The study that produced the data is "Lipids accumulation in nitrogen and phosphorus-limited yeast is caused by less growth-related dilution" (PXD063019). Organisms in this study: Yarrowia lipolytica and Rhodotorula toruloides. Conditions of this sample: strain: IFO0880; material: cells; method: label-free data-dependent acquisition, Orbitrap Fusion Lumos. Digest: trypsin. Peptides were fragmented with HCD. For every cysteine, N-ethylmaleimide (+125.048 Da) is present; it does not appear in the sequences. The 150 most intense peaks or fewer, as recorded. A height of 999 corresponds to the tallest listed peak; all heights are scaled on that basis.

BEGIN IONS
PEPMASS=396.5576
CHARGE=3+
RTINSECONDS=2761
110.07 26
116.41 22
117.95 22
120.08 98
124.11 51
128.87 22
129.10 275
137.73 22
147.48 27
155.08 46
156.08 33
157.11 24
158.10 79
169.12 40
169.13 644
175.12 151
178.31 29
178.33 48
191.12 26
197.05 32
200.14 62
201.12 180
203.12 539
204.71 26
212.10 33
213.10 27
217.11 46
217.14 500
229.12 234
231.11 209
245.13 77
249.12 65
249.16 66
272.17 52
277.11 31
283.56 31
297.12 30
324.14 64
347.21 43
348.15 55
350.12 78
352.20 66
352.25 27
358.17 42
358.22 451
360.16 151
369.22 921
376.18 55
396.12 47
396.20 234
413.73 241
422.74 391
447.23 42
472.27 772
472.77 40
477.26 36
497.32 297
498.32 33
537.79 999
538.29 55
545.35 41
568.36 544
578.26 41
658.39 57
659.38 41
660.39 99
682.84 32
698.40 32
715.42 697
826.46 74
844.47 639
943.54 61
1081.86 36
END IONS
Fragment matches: 175.12 = y1; 272.17 = y2; 369.22 = y3; 497.32 = y4; 249.16 = y4^2; 568.36 = y5; 715.42 = y6; 358.22 = y6^2; 844.47 = y7; 422.74 = y7^2; 943.54 = y8; 472.27 = y8^2; 537.79 = y9^2; 245.13 = b2; 157.11 = y1-H2O; 352.20 = y3-NH3; 698.40 = y6-NH3; 826.46 = y7-H2O; 413.73 = y7-H2O^2; 217.14 = a2; 200.14 = internal AK; 201.12 = internal VE-CO; 203.12 = internal MV-CO; 229.12 = internal VE; 231.11 = internal MV; 347.21 = internal FAK; 348.15 = internal EFA; 360.16 = internal MVE; 376.18 = internal VEF; 447.23 = internal VEFA; 120.08 = F immonium; 472.77 = y8^2 isotope; 538.29 = y9^2 isotope
Candidate: IMVEFAKPPR
How sure: high, 99%
Modifications: none; Elemental formula: C55H90N14O13S; Error: -1.9 ppm; Intensity explained: 77%; Cleavages seen: 9 of 9; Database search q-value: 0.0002; Neutral mass: 1186.651 Da